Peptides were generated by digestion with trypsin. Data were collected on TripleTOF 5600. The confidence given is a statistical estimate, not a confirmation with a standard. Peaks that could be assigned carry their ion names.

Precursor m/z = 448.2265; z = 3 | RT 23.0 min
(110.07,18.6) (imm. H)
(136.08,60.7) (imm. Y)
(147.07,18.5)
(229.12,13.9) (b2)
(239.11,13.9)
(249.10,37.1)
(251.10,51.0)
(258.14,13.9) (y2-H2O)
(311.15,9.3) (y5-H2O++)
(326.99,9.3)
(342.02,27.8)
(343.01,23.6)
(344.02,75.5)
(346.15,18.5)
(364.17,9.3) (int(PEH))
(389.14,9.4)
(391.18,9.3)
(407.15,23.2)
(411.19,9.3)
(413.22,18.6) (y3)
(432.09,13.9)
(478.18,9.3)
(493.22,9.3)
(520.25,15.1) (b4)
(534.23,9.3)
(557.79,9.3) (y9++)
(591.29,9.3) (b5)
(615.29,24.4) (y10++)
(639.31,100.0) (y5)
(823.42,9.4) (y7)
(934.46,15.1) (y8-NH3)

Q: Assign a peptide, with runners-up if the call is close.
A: {"IDYQALPEHEK": "99%"}

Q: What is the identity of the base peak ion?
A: The identity of the m/z 639.31 peak is y5: the last 5 residues (PEHEK), charge 1+.

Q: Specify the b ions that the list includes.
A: b2, b4 and b5.

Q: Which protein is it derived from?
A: Ribonucleoside-diphosphate reductase 1 subunit beta (nrdB, P69925, Escherichia coli), residues 61 to 71.

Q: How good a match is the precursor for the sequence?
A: Calculated m/z: 448.2261; error: +0.9 ppm.